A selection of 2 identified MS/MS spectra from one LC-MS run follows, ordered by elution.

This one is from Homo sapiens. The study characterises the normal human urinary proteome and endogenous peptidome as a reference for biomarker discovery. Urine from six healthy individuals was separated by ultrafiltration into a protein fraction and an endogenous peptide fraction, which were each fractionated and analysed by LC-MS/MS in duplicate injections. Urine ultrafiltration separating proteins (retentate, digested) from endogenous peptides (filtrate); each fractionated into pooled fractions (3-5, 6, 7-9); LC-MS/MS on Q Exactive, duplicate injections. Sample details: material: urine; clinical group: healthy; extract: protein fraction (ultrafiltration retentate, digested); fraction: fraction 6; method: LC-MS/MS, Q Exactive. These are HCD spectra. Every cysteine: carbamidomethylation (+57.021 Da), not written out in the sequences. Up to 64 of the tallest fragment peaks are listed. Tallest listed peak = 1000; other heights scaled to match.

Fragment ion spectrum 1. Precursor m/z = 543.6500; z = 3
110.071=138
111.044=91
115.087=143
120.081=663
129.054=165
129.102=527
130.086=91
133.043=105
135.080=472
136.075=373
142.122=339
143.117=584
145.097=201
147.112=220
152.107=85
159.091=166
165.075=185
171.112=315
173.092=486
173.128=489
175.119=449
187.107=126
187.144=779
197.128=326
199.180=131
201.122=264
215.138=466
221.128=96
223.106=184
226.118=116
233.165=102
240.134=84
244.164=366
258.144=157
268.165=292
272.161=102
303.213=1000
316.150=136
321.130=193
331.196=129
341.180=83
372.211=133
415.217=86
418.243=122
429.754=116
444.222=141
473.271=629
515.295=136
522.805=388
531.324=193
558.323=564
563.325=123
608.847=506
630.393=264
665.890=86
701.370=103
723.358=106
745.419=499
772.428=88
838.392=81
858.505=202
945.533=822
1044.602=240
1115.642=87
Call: (ac)-EKITAVSLDVLDKR (confidence 0.85)
PTMs: acetylation on the N-terminus; Precursor mass error: +8.4 ppm; Cleavages seen: 11 of 13; Source protein: Pro-epidermal growth factor (EGF, P01133)
Peak assignments: {"y1": 175.119, "int AVS-H2O": 240.134, "int AVS": 258.144, "a2": 272.161, "y2": 303.213, "int SLD": 316.150, "int VSLD": 415.217, "y3": 418.243, "y7^2": 429.754, "y8^2": 473.271, "y9^2": 522.805, "y4": 531.324, "y10^2": 558.323, "y11^2": 608.847, "y5": 630.393, "y6": 745.419, "y7": 858.505, "y8": 945.533, "y9": 1044.602, "y10": 1115.642}

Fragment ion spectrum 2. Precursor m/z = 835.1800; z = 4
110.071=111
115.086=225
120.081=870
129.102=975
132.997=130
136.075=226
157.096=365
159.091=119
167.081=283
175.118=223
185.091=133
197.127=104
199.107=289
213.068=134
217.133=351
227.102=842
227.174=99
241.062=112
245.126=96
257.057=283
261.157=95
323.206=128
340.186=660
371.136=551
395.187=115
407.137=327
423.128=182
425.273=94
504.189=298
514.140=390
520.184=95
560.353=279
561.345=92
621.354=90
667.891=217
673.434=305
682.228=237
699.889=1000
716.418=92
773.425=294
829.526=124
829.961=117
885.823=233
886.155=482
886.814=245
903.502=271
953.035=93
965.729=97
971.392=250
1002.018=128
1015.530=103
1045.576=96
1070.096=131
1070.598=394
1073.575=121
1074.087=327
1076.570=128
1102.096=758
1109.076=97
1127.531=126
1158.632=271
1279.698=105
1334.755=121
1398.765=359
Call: CPPCPAPELLGGPSVFLFPPKPKDTLM(ox)ISR (confidence 0.90)
PTMs: oxidation on M27; Precursor mass error: -4.9 ppm; Cleavages seen: 12 of 29
Peak assignments: {"immonium F": 120.081, "y1": 175.118, "y2-NH3": 245.126, "int PPK": 323.206, "int PEL": 340.186, "int PAPELL": 621.354, "y12-CH4SO^2": 667.891, "y12^2": 699.889, "y13^2": 773.425, "y14^2": 829.961, "y24^3": 885.823, "y24^3 M+1": 886.155, "y15^2": 903.502, "y16^2": 953.035, "y20-CH4SO^2": 1070.096, "y19^2": 1073.575, "y9": 1076.570, "y20^2": 1102.096, "y21^2": 1158.632, "y23^2": 1279.698, "y12": 1398.765}